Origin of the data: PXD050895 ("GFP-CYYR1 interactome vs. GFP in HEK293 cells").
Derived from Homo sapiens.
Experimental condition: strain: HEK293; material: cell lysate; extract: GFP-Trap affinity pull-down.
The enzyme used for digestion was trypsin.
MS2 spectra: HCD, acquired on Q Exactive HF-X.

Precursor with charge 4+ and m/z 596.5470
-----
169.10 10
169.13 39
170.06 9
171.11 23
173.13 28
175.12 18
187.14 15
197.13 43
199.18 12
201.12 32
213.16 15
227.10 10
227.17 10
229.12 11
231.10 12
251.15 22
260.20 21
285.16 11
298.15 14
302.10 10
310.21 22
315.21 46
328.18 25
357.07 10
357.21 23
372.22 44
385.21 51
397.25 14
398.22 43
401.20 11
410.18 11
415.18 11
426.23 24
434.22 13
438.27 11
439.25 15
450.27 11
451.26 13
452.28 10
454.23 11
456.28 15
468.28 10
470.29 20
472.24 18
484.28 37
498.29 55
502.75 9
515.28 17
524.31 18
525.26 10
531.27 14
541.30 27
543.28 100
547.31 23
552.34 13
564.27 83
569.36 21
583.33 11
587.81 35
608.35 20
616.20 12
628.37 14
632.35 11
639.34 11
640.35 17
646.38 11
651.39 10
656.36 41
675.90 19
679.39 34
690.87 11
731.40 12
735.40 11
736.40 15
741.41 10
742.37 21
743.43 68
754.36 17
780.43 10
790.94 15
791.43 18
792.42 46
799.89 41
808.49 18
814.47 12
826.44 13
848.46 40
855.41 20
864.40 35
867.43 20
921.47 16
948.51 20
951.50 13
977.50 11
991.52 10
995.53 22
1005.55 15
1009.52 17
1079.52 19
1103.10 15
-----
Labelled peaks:
260.20,y2 +IK
524.31,y4 +TY
639.34,y5 +D
754.36,y6 +D
867.43,y7 +L
434.22,y7^2+
995.53,y8 +K
583.33,y10^2+ +AV
640.35,y11^2+ +N
690.87,y12^2+ +T
742.37,y13^2+ +C
799.89,y14^2+ +D
864.40,y15^2+ +E
357.21,b3 +KLD
472.24,b4 +D
543.28,b5 +A
656.36,b6 +I
855.41,y15-18^2+
454.23,b4-18
525.26,b5-18
515.28,a5
302.10,int(DDA)
415.18,int(LDDA)
456.28,int(VKLD)
Sequences that fit: {"KLDDAIEDCTNAVKLDDTYIK": 0.99}
Monoisotopic mass: 2382.1625 Da | Precursor error: -1.5 ppm | Matched intensity: 25% | Backbone bonds with an ion: 15 of 20 | Source protein: DnaJ homolog subfamily C member 7 (DNAJC7, Q99615) | Location: 309-329 | Precursor neutral mass: 2382.159 Da | Order taken from the database: K1-D3, A12-V13, T18-Y19, I20-K21